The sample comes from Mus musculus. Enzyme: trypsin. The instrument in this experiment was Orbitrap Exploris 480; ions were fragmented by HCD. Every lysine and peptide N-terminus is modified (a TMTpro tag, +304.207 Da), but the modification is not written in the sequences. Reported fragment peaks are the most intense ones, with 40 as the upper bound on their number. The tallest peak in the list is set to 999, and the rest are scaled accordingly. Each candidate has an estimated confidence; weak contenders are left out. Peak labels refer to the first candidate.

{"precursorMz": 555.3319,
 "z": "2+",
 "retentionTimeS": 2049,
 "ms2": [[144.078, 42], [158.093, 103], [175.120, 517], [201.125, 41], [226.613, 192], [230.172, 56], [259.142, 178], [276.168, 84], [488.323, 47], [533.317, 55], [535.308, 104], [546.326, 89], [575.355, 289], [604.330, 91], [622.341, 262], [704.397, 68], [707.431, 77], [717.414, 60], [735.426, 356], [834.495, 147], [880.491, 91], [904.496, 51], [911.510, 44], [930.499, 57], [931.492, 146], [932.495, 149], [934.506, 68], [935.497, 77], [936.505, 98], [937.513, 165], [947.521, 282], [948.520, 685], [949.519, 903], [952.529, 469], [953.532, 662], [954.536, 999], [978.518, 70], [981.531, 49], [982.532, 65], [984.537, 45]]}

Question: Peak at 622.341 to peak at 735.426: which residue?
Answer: Here the gap is 113.085, a match for leucine or isoleucine (L/I) with its residue mass of 113.084.

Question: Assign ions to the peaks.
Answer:
mz,ion
175.120,y1
735.426,b4
575.355,y5
622.341,b3
259.142,y2-NH3
834.495,b5
535.308,b2
158.093,y1-NH3
604.330,b3-H2O
546.326,parent-H2O++
276.168,y2
707.431,a4
704.397,y6
717.414,b4-H2O
488.323,y4

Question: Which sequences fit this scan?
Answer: TESLVTR
Match confidence: 99%

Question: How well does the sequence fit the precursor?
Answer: The mass error is +7.2 ppm, as the calculated m/z is 555.3279.